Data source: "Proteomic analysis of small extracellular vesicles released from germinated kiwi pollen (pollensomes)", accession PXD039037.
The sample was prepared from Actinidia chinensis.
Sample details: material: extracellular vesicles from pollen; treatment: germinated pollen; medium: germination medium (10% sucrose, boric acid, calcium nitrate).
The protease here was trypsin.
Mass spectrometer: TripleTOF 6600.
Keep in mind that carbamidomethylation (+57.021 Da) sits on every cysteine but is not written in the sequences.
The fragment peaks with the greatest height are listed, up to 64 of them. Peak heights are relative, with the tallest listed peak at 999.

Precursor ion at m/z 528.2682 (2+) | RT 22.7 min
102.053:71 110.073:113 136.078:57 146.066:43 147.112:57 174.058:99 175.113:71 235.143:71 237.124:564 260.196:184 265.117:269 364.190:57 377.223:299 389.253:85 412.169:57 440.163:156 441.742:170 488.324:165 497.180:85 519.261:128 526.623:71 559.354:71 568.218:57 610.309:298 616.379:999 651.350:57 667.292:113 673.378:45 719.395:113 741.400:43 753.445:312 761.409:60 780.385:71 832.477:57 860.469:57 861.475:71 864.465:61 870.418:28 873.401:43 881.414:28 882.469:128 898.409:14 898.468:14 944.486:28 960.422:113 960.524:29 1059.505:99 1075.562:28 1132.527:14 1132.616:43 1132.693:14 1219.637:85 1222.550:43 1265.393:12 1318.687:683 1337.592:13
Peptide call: [+42.0106]-MEHGAVITR
Posterior probability: 99%
Formula: C44H74N14O14S | Precursor mass error: -1.1 ppm | Explained intensity: 47% | Cleavages seen: 8 of 8 | Source protein: Sucrose transport protein (CEY00_Acc05156, A0A2R6RP91) | Protein positions: 1-9 | Species: Actinidia chinensis | Observed mass: 1054.522 Da
Fragment assignments: 110.073 is imm(H) | 174.058 is b1+ | 377.223 is y7++ | 389.253 is y3+ | 412.169 is a3+ | 440.163 is b3+ | 441.742 is y8++ | 488.324 is y4+ | 497.180 is b4+ | 519.261 is p-H2O++ | 559.354 is y5+ | 568.218 is b5+ | 616.379 is y6+ | 667.292 is b6+ | 753.445 is y7+ | 780.385 is b7+ | 864.465 is y8-H2O+ | 881.414 is b8+ | 882.469 is y8+